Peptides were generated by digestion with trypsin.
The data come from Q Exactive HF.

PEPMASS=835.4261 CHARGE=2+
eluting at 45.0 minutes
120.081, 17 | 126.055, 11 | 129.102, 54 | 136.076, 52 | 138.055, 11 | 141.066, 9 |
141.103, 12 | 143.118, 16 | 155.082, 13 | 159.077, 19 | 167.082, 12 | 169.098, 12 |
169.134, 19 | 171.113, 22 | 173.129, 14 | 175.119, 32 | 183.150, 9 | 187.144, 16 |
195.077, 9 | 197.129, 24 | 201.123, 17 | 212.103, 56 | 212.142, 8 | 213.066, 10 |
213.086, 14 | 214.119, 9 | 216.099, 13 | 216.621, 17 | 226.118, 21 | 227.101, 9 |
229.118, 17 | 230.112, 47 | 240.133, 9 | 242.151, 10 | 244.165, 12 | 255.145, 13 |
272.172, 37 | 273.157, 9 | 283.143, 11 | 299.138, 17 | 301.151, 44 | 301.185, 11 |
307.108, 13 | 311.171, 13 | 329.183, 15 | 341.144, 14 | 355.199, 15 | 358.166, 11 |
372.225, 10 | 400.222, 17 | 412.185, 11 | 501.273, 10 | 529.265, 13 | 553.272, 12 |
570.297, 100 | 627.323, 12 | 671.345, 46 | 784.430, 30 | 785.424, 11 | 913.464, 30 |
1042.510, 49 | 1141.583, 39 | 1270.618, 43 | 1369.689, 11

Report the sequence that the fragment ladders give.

The neutral mass calculated from the precursor m/z 835.4261 and charge 2+ is 1668.838 Da.

Reading from the C-terminal end, the y series starts at water plus a proton (19.018):
y1 175.119: +156.101 = R
y2 272.172: +97.053 = P
y ion 570.297: +298.125 = unidentified residues
y ion 671.345: +101.048 = T
y ion 784.430: +113.085 = L/I
y ion 913.464: +129.034 = E
y ion 1042.510: +129.046 = E
y ion 1141.583: +99.073 = V
y ion 1270.618: +129.035 = E
y ion 1369.689: +99.071 = V
Taking the last y ion from MH+ leaves 300.16 = unidentified residues

b ladder, read from the N-terminal end, beginning with a proton (1.007):
b2 159.077: +158.070 = perhaps A + S, or G + T (order unknown)
b3 230.112: +71.035 = A
b4 301.151: +71.039 = A
b5 400.222: +99.071 = V
b6 529.265: +129.043 = E

So far the sequence reads {158.070}AAVEVEELT{298.125}PR, with masses in place of the unread parts. Any L could be I.

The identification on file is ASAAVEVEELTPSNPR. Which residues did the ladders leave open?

Gap 158.070 -> AS (158.069)
Gap 298.125 -> PSN (298.128)
Peptide mass: 1668.832 Da (calculated).

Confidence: 99%
Fragment matches: b2-18 = 141.066 | int AV-28 = 143.118 | b2 = 159.077 | int AV = 171.113 | y1 = 175.119 | int VE-28 = 201.123 | b3-18 = 212.103 | int VE = 229.118 | b3 = 230.112 | int AAV = 242.151 | y2-17 = 255.145 | y2 = 272.172 | a4 = 273.157 | b4-18 = 283.143 | b4 = 301.151 | int SAAV = 329.183 | a5 = 372.225 | b5 = 400.222 | b6 = 529.265 | y5-17 = 553.272 | y5 = 570.297 | y6 = 671.345 | y7 = 784.430 | y8 = 913.464 | y9 = 1042.510 | y10 = 1141.583 | y11 = 1270.618 | y12 = 1369.689